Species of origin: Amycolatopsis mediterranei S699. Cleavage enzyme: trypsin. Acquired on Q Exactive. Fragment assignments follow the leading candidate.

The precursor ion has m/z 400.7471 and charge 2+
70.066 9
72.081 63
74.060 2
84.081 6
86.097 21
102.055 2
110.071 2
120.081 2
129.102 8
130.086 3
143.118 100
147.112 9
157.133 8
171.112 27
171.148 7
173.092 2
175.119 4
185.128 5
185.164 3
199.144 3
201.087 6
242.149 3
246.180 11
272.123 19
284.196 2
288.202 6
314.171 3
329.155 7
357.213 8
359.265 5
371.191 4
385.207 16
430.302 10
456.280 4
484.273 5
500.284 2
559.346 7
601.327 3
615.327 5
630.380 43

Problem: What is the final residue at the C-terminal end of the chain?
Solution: Lysine, i.e. K.

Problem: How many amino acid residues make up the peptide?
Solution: 8 residues in total.

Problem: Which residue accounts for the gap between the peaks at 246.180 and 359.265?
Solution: The residue mass of leucine or isoleucine (L/I) is 113.084, which matches the gap of 113.085.

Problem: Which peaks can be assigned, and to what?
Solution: 147.11 is y1 +K | 246.18 is y2 +V | 359.27 is y3 +L | 430.30 is y4 +A | 559.35 is y5 +E | 630.38 is y6 +A | 171.11 is b2 +AV | 242.15 is b3 +A | 371.19 is b4 +E | 129.10 is y1-H2O | 130.09 is y1-NH3 | 143.12 is a2 | 157.13 is internal AL-CO | 173.09 is internal AE-CO | 185.13 is internal AL | 201.09 is internal AE | 272.12 is internal AEA | 284.20 is internal ALV | 314.17 is internal EAL | 385.21 is internal AEAL | 72.08 is imm(V) | 84.08 is imm(K-NH3) | 86.10 is imm(L/I) | 102.06 is imm(E)

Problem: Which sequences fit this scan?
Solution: AVAEALVK
Match probability: 0.99

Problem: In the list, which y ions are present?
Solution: y1, y2, y3, y4, y5 and y6.

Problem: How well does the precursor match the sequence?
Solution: With a calculated m/z of 400.7475, the error comes to -0.9 ppm.

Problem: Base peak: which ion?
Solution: At m/z 143.118: a2, corresponding to the first 2 residues (AV), charge 1+, minus CO.